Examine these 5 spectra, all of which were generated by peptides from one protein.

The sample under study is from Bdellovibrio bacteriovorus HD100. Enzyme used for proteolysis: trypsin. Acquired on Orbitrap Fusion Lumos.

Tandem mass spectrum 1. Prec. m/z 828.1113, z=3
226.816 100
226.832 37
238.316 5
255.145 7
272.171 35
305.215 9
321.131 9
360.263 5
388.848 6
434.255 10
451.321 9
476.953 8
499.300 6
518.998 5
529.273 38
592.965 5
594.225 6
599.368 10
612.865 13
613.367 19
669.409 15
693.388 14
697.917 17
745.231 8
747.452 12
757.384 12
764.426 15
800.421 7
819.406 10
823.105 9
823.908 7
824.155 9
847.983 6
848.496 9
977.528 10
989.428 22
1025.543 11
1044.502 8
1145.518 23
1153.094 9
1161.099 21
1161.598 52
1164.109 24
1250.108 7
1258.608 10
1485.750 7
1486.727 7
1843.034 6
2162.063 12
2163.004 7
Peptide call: (tmtpro)-EK(tmtpro)MGGLLGVSNGSDQEPR
Probability: 0.99
Identified fragments: {"255.15": "y2-NH3", "272.17": "y2", "305.22": "cleaved tag", "434.26": "b1", "499.30": "b3 2+", "529.27": "y4", "612.87": "b6 2+", "613.37": "b6 2+ iso1", "669.41": "b7 2+", "697.92": "b8 2+", "747.45": "b9 2+", "847.98": "b11 2+", "977.53": "b14 2+", "989.43": "y9", "1145.52": "y11", "1258.61": "y12"}

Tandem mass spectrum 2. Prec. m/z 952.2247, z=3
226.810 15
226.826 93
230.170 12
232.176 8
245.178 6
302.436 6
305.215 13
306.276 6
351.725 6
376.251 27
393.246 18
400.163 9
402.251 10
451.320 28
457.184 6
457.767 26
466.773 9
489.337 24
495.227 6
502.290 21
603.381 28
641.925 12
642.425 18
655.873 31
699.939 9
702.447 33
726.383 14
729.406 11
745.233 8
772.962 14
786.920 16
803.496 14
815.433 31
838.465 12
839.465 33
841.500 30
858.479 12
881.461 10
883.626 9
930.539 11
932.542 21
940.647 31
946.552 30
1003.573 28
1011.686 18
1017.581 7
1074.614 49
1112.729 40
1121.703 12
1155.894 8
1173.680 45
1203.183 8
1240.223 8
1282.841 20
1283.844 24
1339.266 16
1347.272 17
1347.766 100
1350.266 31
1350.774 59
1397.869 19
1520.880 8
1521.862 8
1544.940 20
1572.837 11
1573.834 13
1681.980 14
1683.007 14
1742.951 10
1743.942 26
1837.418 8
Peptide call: (tmtpro)-ALNVTEAAVHFDGITAGK(tmtpro)K(tmtpro)
Probability: 0.99
Identified fragments: {"305.22": "cleaved tag", "376.25": "b1", "400.16": "int. HFD", "451.32": "y1", "457.18": "int. HFDG", "489.34": "b2", "603.38": "b3", "641.93": "y7 2+", "642.43": "y7 2+ iso1", "655.87": "b10 2+", "702.45": "b4", "729.41": "b11 2+", "772.96": "y9 2+", "786.92": "b12 2+", "803.50": "b5", "815.43": "b13 2+", "841.50": "y10 2+", "883.63": "y2", "932.54": "b6", "940.65": "y3", "946.55": "precursor-NH3 3+", "1003.57": "b7", "1011.69": "y4", "1017.58": "y14-H2O 2+", "1074.61": "b8", "1112.73": "y5", "1173.68": "b9", "1240.22": "y18 2+", "1282.84": "y7", "1283.84": "y7 iso1", "1397.87": "y8", "1544.94": "y9", "1572.84": "b12", "1573.83": "b12 iso1", "1681.98": "y10", "1742.95": "b14"}

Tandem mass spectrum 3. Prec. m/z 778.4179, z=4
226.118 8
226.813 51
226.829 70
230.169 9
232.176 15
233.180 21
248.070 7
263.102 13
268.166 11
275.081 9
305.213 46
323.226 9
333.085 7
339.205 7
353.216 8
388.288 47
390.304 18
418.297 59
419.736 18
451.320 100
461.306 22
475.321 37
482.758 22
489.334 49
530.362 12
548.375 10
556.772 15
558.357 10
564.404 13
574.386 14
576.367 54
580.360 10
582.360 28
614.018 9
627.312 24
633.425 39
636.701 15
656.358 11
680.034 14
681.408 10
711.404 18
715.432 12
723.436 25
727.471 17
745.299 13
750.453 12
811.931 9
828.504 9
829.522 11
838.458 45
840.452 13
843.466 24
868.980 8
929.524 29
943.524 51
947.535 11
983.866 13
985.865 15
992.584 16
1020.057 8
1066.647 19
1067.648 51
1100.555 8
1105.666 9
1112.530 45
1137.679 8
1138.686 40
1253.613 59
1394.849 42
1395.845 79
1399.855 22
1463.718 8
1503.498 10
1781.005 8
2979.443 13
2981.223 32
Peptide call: (tmtpro)-GLTFDC(cam)GGISIK(tmtpro)PGAGMEEMK(tmtpro)
Probability: 0.99
Identified fragments: {"226.12": "int. PGA", "275.08": "int. C(cam)GG", "305.21": "cleaved tag", "333.09": "int. DC(cam)G", "451.32": "y1", "475.32": "b2", "548.38": "a3", "558.36": "b3-H2O", "576.37": "b3", "582.36": "y2", "627.31": "y9 2+", "633.43": "int. SIK(tmtpro)", "711.40": "y3", "723.44": "b4", "838.46": "b5", "840.45": "y4", "843.47": "y10 2+", "929.52": "b12 2+", "943.52": "y12 2+", "1020.06": "y14-NH3 2+", "1112.53": "b8", "1253.61": "y9", "1781.01": "y11-H2O"}
Likely co-fragmented peptide: (tmtpro)-IAPELYLK(tmtpro), 2+, precursor 777.99. Ions: b2 489.33, y2 564.40, b4 715.43, y3 727.47, y6 1066.65, y7 1137.68

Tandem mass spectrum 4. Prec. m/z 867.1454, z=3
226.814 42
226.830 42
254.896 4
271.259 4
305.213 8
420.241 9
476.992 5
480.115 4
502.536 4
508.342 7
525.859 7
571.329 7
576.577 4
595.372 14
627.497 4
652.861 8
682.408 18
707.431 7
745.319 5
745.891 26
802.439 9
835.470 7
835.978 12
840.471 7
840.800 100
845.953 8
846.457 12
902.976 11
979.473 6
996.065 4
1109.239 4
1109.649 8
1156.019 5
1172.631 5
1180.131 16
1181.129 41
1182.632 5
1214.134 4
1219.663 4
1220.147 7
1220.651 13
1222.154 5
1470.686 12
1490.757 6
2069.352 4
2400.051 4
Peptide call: (tmtpro)-DMK(tmtpro)GTYADLSNISSGK(tmtpro)
Probability: 0.99
Identified fragments: {"305.21": "cleaved tag", "420.24": "b1", "508.34": "y2", "571.33": "b5 2+", "595.37": "y3", "652.86": "b6 2+", "682.41": "y4", "745.89": "b8 2+", "802.44": "b9 2+", "845.95": "b10 2+", "846.46": "b10 2+ iso1", "902.98": "b11 2+", "1109.65": "y8"}

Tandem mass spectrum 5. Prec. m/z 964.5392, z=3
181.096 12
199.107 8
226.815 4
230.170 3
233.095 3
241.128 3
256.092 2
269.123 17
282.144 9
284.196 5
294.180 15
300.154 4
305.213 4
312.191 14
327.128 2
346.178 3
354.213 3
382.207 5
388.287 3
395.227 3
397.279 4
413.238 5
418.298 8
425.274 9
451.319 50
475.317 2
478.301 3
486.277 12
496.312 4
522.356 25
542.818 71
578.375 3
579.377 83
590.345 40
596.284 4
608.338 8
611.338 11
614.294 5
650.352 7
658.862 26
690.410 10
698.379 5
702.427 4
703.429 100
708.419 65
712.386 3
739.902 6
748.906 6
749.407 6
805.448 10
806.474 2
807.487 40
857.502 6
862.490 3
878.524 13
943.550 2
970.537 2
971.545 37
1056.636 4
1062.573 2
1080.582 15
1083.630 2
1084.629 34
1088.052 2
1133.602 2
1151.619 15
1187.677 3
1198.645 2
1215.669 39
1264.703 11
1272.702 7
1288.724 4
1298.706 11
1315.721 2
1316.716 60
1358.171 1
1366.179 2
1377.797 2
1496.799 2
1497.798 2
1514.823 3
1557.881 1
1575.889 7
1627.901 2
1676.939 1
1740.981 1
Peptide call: (tmtpro)-LGDLPGNLMTPTILADSAVEGAK(tmtpro)
Probability: 0.99
Identified fragments: {"181.10": "int. TP-H2O", "199.11": "int. TP", "233.10": "int. MT", "269.12": "int. PGN", "282.14": "int. TPT-H2O", "294.18": "int. PTI-H2O", "300.15": "int. TPT", "305.21": "cleaved tag", "312.19": "int. PTI", "346.18": "int. LMT", "382.21": "int. LPGN", "413.24": "int. TPTI", "418.30": "b1", "425.27": "int. PTIL", "451.32": "y1", "475.32": "b2", "496.31": "int. PTILA", "522.36": "y2", "579.38": "y3", "590.35": "b3", "611.34": "int. PTILAD", "614.29": "int. PGNLMT", "690.41": "y4-H2O", "703.43": "b4", "708.42": "y4", "807.49": "y5", "857.50": "b6", "878.52": "y6", "943.55": "a7", "971.55": "b7", "1056.64": "a8", "1062.57": "y8-H2O", "1080.58": "y8", "1084.63": "b8", "1133.60": "y9-H2O", "1151.62": "y9", "1187.68": "a9", "1198.65": "b9-NH3", "1215.67": "b9", "1264.70": "y10", "1288.72": "a10", "1298.71": "b10-H2O", "1316.72": "b10", "1377.80": "y11", "1496.80": "b12-H2O", "1497.80": "b12-NH3", "1514.82": "b12", "1557.88": "y13-H2O", "1575.89": "y13", "1627.90": "b13", "1676.94": "y14", "1740.98": "b14"}

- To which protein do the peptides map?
  Probable cytosol aminopeptidase (pepA, Q6MH10).

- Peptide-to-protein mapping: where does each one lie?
  ALNVTEAAVHFDGITAGKK (102-120), LGDLPGNLMTPTILADSAVEGAK (187-209), EKMGGLLGVSNGSDQEPR (227-244), GLTFDCGGISIKPGAGMEEMK (266-286), DMKGTYADLSNISSGK (424-439).

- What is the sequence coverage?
  97 of 500 residues (19%).